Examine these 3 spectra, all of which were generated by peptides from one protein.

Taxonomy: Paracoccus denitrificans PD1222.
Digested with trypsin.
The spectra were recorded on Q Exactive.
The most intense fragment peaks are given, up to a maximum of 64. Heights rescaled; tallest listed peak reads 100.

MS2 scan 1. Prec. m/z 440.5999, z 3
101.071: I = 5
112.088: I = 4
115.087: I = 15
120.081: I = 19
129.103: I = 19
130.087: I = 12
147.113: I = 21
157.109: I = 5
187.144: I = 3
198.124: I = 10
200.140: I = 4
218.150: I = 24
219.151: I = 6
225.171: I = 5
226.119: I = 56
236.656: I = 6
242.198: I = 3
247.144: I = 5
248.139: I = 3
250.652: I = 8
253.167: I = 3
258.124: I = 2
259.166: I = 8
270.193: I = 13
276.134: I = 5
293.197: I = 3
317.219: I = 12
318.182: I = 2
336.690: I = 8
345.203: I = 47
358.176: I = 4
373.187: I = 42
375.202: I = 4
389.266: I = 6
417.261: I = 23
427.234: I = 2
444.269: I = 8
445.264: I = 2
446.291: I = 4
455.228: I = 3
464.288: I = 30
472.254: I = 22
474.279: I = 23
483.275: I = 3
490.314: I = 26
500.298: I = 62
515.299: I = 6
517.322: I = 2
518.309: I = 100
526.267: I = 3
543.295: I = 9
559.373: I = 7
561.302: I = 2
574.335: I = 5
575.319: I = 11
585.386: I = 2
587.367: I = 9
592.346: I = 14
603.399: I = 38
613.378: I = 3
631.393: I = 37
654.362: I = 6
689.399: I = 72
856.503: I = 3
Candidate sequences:
  RLFTLPQFVAK | 0.99
Identified fragments:
147.113  y1 +K
218.150  y2 +A
317.219  y3 +V
464.288  y4 +F
592.346  y5 +Q
689.399  y6 +P
345.203  y6++
270.193  b2 +RL
417.261  b3 +F
518.309  b4 +T
631.393  b5 +L
856.503  b7 +PQ
129.103  y1-H2O
130.087  y1-NH3
200.140  y2-H2O
575.319  y5-NH3
336.690  y6-NH3++
253.167  b2-NH3
500.298  b4-H2O
250.652  b4-H2O++
613.378  b5-H2O
242.198  a2
389.266  a3
490.314  a4
603.399  a5
198.124  internal PQ-CO
219.151  internal FV-CO
226.119  internal PQ
247.144  internal FV
248.139  internal QF-CO
276.134  internal QF
318.182  internal FVA
373.187  internal PQF
375.202  internal QFV
472.254  internal PQFV
543.295  internal PQFVA
101.071  Q immonium
112.088  R-NH3 immonium
120.081  F immonium

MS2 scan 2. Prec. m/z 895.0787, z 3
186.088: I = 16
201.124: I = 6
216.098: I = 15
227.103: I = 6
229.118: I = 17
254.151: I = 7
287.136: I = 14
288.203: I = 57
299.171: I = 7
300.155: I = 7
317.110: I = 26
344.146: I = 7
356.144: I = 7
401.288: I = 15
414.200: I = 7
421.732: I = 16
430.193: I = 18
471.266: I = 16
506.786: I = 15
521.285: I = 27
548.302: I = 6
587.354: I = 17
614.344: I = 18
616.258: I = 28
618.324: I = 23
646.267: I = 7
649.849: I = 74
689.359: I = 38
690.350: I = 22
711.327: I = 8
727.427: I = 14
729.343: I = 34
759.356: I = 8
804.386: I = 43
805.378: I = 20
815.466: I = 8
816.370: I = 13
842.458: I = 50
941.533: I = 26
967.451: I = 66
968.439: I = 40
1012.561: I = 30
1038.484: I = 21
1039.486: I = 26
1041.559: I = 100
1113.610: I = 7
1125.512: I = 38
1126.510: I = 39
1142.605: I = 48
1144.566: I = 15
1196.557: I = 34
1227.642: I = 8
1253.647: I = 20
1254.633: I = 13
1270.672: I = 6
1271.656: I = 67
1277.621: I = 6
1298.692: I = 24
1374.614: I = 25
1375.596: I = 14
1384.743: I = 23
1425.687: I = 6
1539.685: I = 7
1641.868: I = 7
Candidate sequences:
  DSGGIDALSSQIDDLASAYDASQDLR | 0.99
Identified fragments:
288.203  y2 +LR
618.324  y5 +SQD
689.359  y6 +A
804.386  y7 +D
967.451  y8 +Y
1038.484  y9 +A
1125.512  y10 +S
1196.557  y11 +A
1539.685  y14 +DDL
317.110  b4
430.193  b5 +I
616.258  b7 +DA
729.343  b8 +L
816.370  b9 +S
1374.614  b14
711.327  b8-H2O
287.136  internal ASQ
300.155  internal IDA
344.146  internal IDD
1039.486  y9 13C
1126.510  y10 13C
Likely interfering peptide: RVMVGAIDVATNAIETPEEVADILR/3 at m/z 894.81, with y3 401.288, y5 587.354, b6 614.344, b7 727.427, y7 815.466, b8 842.458, b10 1012.561, y9 1041.559, b11 1113.610, y10 1142.605, y11 1271.656, b13 1298.692, y12 1384.743, b16 1641.868

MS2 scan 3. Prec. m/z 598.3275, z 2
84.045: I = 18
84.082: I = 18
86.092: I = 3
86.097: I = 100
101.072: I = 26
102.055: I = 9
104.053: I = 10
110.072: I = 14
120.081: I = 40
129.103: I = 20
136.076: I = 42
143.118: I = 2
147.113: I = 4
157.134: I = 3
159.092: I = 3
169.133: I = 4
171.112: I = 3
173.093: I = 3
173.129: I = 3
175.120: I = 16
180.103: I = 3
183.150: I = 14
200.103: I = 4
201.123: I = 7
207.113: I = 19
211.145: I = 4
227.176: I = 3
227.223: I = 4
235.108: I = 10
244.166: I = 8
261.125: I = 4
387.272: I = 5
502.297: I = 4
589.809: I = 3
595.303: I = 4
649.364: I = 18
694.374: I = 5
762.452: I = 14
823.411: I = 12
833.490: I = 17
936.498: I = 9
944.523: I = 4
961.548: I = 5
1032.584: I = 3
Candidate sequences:
  YAQALFDLVR | 0.99
Identified fragments:
175.120  y1 +R
387.272  y3 +LV
502.297  y4 +D
649.364  y5 +F
762.452  y6 +L
833.490  y7 +A
961.548  y8 +Q
1032.584  y9 +A
235.108  b2 +YA
944.523  y8-NH3
207.113  a2
589.809  precursor-NH3++
200.103  internal AQ
84.045  Q-NH3 immonium
86.097  L/I immonium
101.072  Q immonium
120.081  F immonium
136.076  Y immonium

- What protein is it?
  ATP synthase subunit delta (atpH, A1B8N7).

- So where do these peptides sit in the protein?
  YAQALFDLVR (17-26), DSGGIDALSSQIDDLASAYDASQDLR (27-52), RLFTLPQFVAK (94-104).

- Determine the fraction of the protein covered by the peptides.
  47 of the 188 residues, or 25%.